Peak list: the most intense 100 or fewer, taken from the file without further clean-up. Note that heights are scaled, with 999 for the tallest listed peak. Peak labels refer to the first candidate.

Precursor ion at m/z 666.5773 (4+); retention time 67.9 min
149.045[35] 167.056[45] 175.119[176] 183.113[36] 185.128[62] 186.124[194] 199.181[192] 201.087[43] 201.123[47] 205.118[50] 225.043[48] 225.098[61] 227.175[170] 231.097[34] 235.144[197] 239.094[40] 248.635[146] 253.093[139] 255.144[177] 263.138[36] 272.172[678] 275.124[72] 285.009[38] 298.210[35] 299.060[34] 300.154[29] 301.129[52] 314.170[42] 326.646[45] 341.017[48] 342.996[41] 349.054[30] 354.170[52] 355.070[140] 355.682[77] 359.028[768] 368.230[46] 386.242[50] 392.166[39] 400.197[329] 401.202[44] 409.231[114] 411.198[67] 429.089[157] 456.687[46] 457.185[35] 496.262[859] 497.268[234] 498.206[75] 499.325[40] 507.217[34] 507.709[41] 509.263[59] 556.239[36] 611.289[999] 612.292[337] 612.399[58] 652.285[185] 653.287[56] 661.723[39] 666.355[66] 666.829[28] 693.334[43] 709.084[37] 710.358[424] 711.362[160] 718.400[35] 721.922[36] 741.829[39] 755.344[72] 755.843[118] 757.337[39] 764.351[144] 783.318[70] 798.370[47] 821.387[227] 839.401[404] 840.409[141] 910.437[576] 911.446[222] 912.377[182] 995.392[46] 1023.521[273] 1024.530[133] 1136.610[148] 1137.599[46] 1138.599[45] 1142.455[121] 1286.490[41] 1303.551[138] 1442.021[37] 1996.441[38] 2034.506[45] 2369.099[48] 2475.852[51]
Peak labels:
- y1, 175.119
- y2, 272.172
- y3, 409.231
- y3^2+, 205.118
- y4, 496.262
- y4^2+, 248.635
- y5, 611.289
- y6, 710.358
- y6^2+, 355.682
- y7, 839.401
- y8, 910.437
- y9, 1023.521
- y10, 1136.610
- b2, 263.138
- b3, 400.197
- b5, 652.285
- b5^2+, 326.646
- b6, 783.318
- b6^2+, 392.166
- b7^2+, 456.687
- b9, 1142.455
- b13^2+, 764.351
- y2-17, 255.144
- y6-17, 693.334
- y7-18, 821.387
- y7-18^2+, 411.198
- b8-18^2+, 498.206
- b13-18^2+, 755.344
- b13-17^2+, 755.843
- a2, 235.144
- internal LA, 185.128
- internal GK, 186.124
- internal LL-28, 199.181
- internal AE, 201.087
- internal SH, 225.098
- internal LL, 227.175
- internal ET, 231.097
- internal HD, 253.093
- internal HH, 275.124
- internal LLA, 298.210
- internal AEV, 300.154
- internal YH, 301.129
- internal LAE, 314.170
- internal SGKL, 386.242
- b3 M+1, 401.202
- b7^2+ M+1, 457.185
- y4 M+1, 497.268
- y5 M+1, 612.292
- b5 M+1, 653.287
- y6 M+1, 711.362
- y7 M+1, 840.409
- y8 M+1, 911.446
- y9 M+1, 1024.530
Candidate sequences:
#1 VYHHDMETESGKLLLAEVDSHPR - 0.99
Theoretical neutral mass: 2662.2809 Da
Matched intensity: 76%
Bonds covered: 16 of 22
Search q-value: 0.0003
Precursor neutral mass: 2662.280 Da

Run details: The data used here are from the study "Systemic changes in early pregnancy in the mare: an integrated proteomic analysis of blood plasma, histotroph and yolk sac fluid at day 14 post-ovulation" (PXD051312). Source species: Equus caballus. Digestion protease: trypsin. Ions fragmented via HCD.